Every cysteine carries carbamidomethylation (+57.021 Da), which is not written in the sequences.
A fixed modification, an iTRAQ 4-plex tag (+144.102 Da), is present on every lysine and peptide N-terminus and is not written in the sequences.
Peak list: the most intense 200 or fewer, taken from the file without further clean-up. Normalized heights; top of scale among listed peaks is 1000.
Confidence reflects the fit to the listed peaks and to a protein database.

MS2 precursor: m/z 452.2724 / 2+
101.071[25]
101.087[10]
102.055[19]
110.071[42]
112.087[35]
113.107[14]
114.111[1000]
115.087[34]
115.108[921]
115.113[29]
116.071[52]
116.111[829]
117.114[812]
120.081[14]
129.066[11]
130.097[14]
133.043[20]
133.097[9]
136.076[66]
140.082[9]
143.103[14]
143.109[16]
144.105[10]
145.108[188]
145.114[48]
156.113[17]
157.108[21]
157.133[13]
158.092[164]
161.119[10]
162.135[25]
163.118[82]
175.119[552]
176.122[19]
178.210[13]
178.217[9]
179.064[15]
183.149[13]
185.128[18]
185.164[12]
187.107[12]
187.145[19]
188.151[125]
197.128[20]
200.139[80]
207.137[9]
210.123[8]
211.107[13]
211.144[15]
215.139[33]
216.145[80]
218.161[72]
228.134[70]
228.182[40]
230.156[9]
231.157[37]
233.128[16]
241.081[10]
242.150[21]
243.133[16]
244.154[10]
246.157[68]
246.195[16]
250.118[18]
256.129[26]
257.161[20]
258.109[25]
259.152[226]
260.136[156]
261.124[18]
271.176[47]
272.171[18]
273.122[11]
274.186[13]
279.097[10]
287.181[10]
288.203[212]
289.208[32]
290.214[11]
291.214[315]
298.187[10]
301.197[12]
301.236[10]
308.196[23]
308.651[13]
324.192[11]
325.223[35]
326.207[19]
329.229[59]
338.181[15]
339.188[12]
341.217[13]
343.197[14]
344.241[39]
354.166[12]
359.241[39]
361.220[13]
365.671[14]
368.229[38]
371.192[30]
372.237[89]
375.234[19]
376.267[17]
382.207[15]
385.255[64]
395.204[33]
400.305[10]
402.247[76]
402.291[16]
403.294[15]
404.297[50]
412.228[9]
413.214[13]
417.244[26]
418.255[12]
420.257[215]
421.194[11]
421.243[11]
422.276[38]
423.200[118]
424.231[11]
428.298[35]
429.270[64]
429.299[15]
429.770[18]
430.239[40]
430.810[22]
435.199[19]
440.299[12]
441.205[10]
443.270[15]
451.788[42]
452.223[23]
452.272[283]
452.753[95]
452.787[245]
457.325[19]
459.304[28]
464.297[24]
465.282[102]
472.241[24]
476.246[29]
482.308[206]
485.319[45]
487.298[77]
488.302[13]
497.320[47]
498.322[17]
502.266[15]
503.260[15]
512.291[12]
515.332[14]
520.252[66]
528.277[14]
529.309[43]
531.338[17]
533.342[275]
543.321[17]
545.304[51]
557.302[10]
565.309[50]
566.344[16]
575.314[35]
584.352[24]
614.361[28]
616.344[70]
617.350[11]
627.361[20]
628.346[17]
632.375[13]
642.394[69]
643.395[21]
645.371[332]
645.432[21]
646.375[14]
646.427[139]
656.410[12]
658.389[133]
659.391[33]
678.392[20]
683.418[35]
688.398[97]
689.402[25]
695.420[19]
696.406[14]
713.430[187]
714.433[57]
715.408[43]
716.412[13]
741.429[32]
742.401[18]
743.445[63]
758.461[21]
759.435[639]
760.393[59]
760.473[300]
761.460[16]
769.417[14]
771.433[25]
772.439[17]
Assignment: TLGEIAR [65%]
Measured neutral mass: 902.530 Da
Matched peaks: Imm-E at 102.055; Imm-R-NH3 at 112.087; reporter at 114.111; reporter at 115.108; reporter at 115.113; reporter at 116.111; reporter at 117.114; tag ion at 145.108; y1-H2O at 157.108; y1-NH3 at 158.092; y1 at 175.119; y1+i at 176.122; a1 at 218.161; b1 at 246.157; b2 at 359.241; precursor-H2O^2 at 443.270; precursor^2 at 452.272; y5-NH3 at 528.277; b4 at 545.304; b5 at 658.389; b5+i at 659.391

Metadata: The sample was taken from Mus musculus. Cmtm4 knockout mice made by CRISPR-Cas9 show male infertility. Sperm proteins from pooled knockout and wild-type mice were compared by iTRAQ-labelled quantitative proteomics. Recorded for this sample: material: sperm; itraq mix: Cmtm4 knockout and wild type. Protease for the digest: trypsin. Spectrometer: Q Exactive.